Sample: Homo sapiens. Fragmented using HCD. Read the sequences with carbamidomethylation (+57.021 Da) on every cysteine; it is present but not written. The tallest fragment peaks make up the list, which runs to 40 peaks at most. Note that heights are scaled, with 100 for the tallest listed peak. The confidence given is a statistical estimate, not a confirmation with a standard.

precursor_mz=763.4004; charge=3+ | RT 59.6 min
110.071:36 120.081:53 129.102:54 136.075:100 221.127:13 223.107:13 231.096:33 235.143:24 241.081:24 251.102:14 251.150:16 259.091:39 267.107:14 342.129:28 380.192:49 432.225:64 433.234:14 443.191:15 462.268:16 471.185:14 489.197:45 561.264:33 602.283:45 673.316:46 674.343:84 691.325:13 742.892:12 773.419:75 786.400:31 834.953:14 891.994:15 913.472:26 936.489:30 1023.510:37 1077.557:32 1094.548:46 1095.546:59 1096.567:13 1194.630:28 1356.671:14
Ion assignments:
* 432.23 = y3+
* 561.26 = y4+
* 674.34 = y5+
* 773.42 = y6+
* 936.49 = y7+
* 1023.51 = y8+
* 1094.55 = y9+
* 1356.67 = y11+
* 742.89 = y12++
* 834.95 = y14++
* 259.09 = b2+
* 691.33 = b6+
* 1194.63 = b10+
* 241.08 = b2-H2O+
* 342.13 = b3-H2O+
* 489.20 = b4-H2O+
* 602.28 = b5-H2O+
* 673.32 = b6-H2O+
* 786.40 = b7-H2O+
* 1077.56 = b9-H2O+
* 231.10 = a2+
* 223.11 = int. SY-CO
* 251.10 = int. SY
* 251.15 = int. HL
* 267.11 = int. EH
* 380.19 = int. LEH
* 462.27 = int. KYVA
* 110.07 = imm H
* 120.08 = imm F
* 136.08 = imm Y
* 1095.55 = y9+ isotope
Leading candidate: EETFLAIKYVASYVLEHLY [99%]
Mods: none; Formula: C110H162N22O31; Calculated mass: 2287.1776 Da; Cleavages seen: 12 of 18; Protein: Carboxypeptidase B (CPB1, P15086); Taxon: Homo sapiens; Precursor neutral mass: 2287.179 Da; Order not shown by the fragments: T3-L5, Y9-V10, H17-Y19